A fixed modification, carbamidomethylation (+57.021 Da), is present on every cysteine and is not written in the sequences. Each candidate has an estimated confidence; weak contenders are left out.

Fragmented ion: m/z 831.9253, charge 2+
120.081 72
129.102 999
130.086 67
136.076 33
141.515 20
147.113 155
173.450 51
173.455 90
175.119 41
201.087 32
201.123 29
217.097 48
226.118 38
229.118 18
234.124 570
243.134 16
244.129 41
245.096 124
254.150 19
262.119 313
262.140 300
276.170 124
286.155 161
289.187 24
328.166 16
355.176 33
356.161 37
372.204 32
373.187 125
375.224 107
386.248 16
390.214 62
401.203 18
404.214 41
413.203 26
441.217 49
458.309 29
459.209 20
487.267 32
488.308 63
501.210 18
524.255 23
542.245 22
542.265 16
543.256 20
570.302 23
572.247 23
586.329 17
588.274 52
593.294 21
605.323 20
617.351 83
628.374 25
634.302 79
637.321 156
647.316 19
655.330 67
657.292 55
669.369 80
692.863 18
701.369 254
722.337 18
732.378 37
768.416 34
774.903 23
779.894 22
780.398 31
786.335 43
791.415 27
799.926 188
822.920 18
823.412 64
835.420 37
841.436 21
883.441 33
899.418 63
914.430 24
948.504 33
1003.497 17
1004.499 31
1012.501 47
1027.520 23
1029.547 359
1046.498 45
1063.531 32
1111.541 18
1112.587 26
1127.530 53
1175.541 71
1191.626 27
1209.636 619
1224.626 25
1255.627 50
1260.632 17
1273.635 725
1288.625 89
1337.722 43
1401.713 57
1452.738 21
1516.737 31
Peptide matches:
1. NFKPM(+15.99)PVTDELIDK (confidence 99%)
Chemical formula: C74H119N17O24S
Intensity explained: 77%
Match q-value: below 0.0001
From protein: D-lactate dehydrogenase (cytochrome) (SMUL_0787, A0AA86DYV9)
Residues the ladder does not order: P6-T8
Peak identities: 147.113 [y1], 262.140 [y2], 375.224 [y3], 488.308 [y4], 617.351 [y5], 732.378 [y6], 1029.547 [y9], 1273.635 [y11], 637.321 [y11^2+], 774.903 [y13^2+], 262.119 [b2], 390.214 [b3], 487.267 [b4], 634.302 [b5], 1046.498 [b9], 1175.541 [b10], 588.274 [b10^2+], 1288.625 [b11], 1401.713 [b12], 1516.737 [b13], 129.102 [y1-18], 130.086 [y1-17], 244.129 [y2-18], 1112.587 [y10-64], 1209.636 [y11-64], 1255.627 [y11-18], 605.323 [y11-64^2+], 245.096 [b2-17], 372.204 [b3-18], 373.187 [b3-17], 570.302 [b5-64], 1111.541 [b10-64], 1224.626 [b11-64], 1452.738 [b13-64], 234.124 [a2], 1260.632 [a11], 799.926 [prec-64^2+], 822.920 [prec-18^2+], 823.412 [prec-17^2+], 201.123 [int(VT)], 229.118 [int(ID)], 243.134 [int(EL)], 276.170 [int(FK)], 413.203 [int(PVTD)], 441.217 [int(PM(+15.99)PV)], 459.209 [int(TDEL)], 542.245 [int(PVTDE)], 542.265 [int(PM(+15.99)PVT)], 655.330 [int(PVTDEL)], 657.292 [int(PM(+15.99)PVTD)], 120.081 [imm F]

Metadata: The study covers Sulfurospirillum multivorans and Sulfurospirillum cavolei NBRC 109482. Sample details: material: cells; extract: crude extract, short SDS gel cleanup. Proteins were digested with trypsin. Fragment spectra were generated by HCD and measured on Orbitrap Fusion.